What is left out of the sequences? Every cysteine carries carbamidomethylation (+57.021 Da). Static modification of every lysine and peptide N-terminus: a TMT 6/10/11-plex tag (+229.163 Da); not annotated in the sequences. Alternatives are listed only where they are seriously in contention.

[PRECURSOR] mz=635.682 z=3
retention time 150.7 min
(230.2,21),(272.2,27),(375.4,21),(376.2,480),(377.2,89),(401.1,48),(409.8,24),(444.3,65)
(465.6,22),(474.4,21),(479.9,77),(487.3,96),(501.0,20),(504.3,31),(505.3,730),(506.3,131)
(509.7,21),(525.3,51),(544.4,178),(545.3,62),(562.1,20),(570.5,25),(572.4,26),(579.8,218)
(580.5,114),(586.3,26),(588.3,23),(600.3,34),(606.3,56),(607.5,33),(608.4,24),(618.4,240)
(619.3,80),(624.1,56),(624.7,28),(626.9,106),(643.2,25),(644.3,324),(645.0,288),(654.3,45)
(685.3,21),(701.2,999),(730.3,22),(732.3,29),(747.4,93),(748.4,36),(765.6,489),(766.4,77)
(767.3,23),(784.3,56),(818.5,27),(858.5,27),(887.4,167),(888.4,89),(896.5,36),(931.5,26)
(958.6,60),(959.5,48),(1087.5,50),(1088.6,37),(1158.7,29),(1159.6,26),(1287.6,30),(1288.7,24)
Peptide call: FQEPGVAEAELEK (99%)
PTMs: only the fixed ones
Elemental formula: C80[13C]8H139N17[15N]2O27
Calculated mass: 1904.0297 Da
Matched intensity: 73%
Backbone bonds with an ion: 6 of 12
From protein: Bifunctional epoxide hydrolase 2 (Ephx2, P80299)
Position in protein: 385-397
Protein's organism: Rattus norvegicus
Observed mass: 1904.024 Da
Explained peaks: {"701.2": "y11++ or b11++", "505.3": "y2 or b2", "765.6": "b12++", "376.2": "y1", "644.3": "b10++", "618.4": "y3", "579.8": "b9++", "544.4": "b8++", "887.4": "b6", "487.3": "b2-H2O or y2-H2O", "747.4": "y4", "888.4": "b6 M+1", "619.3": "y3 M+1", "479.9": "b7++", "444.3": "b6++", "958.6": "b7", "606.3": "a3", "1087.5": "b8", "1088.6": "b8 M+1", "748.4": "y4 M+1", "1287.6": "b10", "1158.7": "b9", "818.5": "y5", "1159.6": "b9 M+1", "409.8": "y5++", "1288.7": "b10 M+1", "474.4": "y6++", "509.7": "y7++"}

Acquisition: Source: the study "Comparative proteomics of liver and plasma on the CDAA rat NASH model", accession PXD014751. Species of origin: Rattus norvegicus. Experimental condition: strain: Han Wistar (RjHan:WI); time: 12 weeks on diet; diet: CDAA and CSAA animals mixed in one TMT plex. Enzyme used for proteolysis: trypsin. Note that the data were acquired on Orbitrap Fusion Lumos with CID fragmentation. Fragments were measured at unit resolution, so match them within 0.5 m/z.